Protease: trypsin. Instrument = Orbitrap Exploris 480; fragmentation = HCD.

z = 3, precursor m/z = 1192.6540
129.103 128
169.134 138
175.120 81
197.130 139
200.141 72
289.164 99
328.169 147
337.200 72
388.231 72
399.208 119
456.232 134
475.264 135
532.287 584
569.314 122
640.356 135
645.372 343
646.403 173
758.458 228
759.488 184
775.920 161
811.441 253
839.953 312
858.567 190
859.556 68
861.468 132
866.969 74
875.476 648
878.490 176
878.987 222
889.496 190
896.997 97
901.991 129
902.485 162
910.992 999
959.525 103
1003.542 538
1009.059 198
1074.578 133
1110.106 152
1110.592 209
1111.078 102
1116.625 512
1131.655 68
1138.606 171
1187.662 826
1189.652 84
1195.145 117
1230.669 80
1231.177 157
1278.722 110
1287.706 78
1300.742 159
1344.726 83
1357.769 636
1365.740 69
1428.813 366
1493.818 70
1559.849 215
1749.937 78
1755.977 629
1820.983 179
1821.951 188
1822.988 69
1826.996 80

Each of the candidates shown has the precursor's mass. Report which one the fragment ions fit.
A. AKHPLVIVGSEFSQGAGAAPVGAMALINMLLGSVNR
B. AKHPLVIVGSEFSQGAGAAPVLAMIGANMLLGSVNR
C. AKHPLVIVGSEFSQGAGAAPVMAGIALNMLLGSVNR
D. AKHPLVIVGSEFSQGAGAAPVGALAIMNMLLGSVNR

Answer C: AKHPLVIVGSEFSQGAGAAPVMAGIALNMLLGSVNR. In terms of matched b and y ions, the counts are 35 for A, 32 for B, 41 for C and 31 for D.

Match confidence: 99%
Fragment assignments: 169.134 is int PV-28 | 175.120 is y1 | 197.130 is int PV | 200.141 is b2 | 289.164 is y2 | 328.169 is int PVM | 337.200 is b3 | 388.231 is y3 | 399.208 is int APVM | 456.232 is int PVMAG | 475.264 is y4 | 532.287 is y5 | 569.314 is int PVMAGI | 645.372 is y6 | 646.403 is b6 | 758.458 is y7 | 759.488 is b7 | 775.920 is b15^2+ | 811.441 is b16^2+ | 839.953 is b17^2+ | 858.567 is b8 | 866.969 is b18-17^2+ | 875.476 is b18^2+ | 878.490 is y17^2+ | 878.987 is y17^2+ 13C | 889.496 is y8 | 901.991 is b19-18^2+ | 902.485 is b19-17^2+ | 910.992 is b19^2+ | 959.525 is b20^2+ | 1003.542 is y9 | 1009.059 is b21^2+ | 1074.578 is b22^2+ | 1110.106 is b23^2+ | 1116.625 is y10 | 1131.655 is b11 | 1138.606 is b24^2+ | 1187.662 is y11 | 1195.145 is b25^2+ | 1230.669 is b26^2+ | 1231.177 is b26^2+ 13C | 1278.722 is b12 | 1300.742 is y12 | 1357.769 is y13 | 1365.740 is b13 | 1428.813 is y14 | 1493.818 is b14 | 1559.849 is y15 | 1749.937 is b18 | 1755.977 is y17 | 1820.983 is b19 | 1826.996 is y18